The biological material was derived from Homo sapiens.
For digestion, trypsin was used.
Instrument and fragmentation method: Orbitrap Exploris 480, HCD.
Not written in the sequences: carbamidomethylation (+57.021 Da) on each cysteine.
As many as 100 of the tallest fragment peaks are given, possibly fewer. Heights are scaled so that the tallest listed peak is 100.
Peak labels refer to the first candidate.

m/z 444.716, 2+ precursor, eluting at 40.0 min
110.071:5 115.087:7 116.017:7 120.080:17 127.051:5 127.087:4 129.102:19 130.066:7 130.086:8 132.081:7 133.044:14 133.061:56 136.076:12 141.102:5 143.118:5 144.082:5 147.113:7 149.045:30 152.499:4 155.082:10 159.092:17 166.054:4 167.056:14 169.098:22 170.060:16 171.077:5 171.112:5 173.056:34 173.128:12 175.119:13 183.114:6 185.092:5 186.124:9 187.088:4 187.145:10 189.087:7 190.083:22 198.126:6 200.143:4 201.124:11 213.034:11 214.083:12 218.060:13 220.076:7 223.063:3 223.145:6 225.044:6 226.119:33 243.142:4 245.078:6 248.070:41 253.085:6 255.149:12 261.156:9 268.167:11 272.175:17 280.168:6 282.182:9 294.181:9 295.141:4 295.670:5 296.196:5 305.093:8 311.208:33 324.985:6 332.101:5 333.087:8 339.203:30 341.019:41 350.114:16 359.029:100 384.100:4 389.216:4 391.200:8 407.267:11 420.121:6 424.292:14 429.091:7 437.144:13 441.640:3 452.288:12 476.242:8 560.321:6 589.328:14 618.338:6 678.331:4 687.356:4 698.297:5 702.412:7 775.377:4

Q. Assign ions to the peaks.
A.
133.061 y1
190.083 y2
350.114 y3
437.144 y4
171.112 b2
268.167 b3
339.203 b4
452.288 b5
173.056 y2-NH3
332.101 y3-H2O
333.087 y3-NH3
420.121 y4-NH3
143.118 a2
311.208 a4
424.292 a5
226.119 int. GPA
282.182 int. PAL
305.093 int. SCG
133.044 immonium C(cam)

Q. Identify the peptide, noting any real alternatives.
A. IGPALSCGN [almost certain]

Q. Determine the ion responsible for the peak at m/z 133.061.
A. You are looking at y1 at m/z 133.061, which corresponds to the last residue (N), charge 1+.

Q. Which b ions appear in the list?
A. b2, b3, b4 and b5.

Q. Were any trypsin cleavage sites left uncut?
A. It has none.